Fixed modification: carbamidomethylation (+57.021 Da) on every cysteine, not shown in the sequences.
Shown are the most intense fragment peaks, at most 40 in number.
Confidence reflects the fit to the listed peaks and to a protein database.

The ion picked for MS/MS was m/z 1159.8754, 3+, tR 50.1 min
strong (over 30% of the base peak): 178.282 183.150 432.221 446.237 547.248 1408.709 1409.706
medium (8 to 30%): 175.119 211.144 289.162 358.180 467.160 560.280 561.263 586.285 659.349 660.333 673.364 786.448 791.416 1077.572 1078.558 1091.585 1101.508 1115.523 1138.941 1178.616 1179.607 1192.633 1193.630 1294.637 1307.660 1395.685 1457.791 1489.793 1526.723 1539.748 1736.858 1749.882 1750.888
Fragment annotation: 175.12 = y1, 432.22 = y4, 659.35 = y6, 1077.57 = y10, 1178.62 = y11, 1307.66 = y12, 1408.71 = y13, 1539.75 = y14, 1749.88 = y16, 1115.52 = b10, 467.16 = internal FM[Oxidation]GD, 1409.71 = y13 isotope, 1750.89 = y16 isotope
Leading candidate: ETGEVKEQDVFM[Oxidation]GDFPLMTETGTFIINGAER (strong)
Mods: oxidation on M12; Molecular formula: C151H233N37O53S2; Share of listed intensity explained: 30%; Bonds covered: 10 of 30; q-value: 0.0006; Measured neutral mass: 3476.604 Da

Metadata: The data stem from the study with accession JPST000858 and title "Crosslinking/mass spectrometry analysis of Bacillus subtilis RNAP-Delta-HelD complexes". Experimental condition: organism: Bacillus subtilis; material: purified RNA polymerase complex; genotype: RNAP from helD and rpoE (delta) deletion strain; treatment: HelD added; extract: SEC-enriched crosslinked peptides; fraction: SEC fraction 5. Digestion: trypsin. Instrument for these spectra: Orbitrap Fusion Lumos.